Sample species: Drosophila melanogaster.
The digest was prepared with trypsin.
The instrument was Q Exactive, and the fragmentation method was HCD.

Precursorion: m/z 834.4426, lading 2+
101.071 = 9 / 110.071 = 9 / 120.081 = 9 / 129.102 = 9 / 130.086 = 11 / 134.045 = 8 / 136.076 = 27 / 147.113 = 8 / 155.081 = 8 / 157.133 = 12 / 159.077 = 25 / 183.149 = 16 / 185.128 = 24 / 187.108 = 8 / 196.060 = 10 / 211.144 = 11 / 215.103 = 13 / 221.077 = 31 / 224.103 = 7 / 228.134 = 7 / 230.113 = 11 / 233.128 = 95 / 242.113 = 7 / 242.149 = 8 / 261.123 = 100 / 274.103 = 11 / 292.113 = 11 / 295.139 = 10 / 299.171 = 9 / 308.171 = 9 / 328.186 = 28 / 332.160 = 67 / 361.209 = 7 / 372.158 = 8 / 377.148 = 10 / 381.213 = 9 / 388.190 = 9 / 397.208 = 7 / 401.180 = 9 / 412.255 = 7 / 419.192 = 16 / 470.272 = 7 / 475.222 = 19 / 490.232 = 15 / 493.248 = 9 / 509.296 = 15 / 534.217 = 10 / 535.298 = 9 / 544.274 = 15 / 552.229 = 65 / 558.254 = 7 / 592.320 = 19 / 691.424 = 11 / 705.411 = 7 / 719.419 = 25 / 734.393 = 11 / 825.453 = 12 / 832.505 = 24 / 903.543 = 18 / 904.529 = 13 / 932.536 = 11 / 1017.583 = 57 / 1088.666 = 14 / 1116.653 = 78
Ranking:
#1 LAVGAIGHLANVPYASD, probability 99%
Elemental formula: C75H118N20O23
Calculated monoisotopic mass: 1666.8679 Da
Precursor mass error: +1.7 ppm
Backbone bonds with an ion: 10 of 16
Protein: AT02348p (UQCR-C2, Q9VV75)
Position in protein: 422-438
Species: Drosophila melanogaster
Observed mass: 1666.871 Da
Cleavage: one end was not made by the enzyme
Order not shown by the fragments: L1-A2, V3-A5, I6-H8, P13-Y14
Fragment ions: {"b12": 1116.653, "internal-PYA": 332.160, "y5": 552.229, "b11": 1017.583, "y2": 221.077, "immonium Y": 136.076, "b8": 719.419, "b9": 832.505, "b2": 185.128, "b10": 903.543, "internal-PYAS": 419.192, "b11 2+": 509.296, "a2": 157.133, "a8": 691.424, "y3-H2O": 274.103, "y3": 292.113, "y5-H2O": 534.217, "immonium H": 110.071, "internal-IGH": 308.171, "internal-LAN": 299.171, "y1": 134.045, "internal-GAI": 242.149, "internal-AVG": 228.134, "b5": 412.255}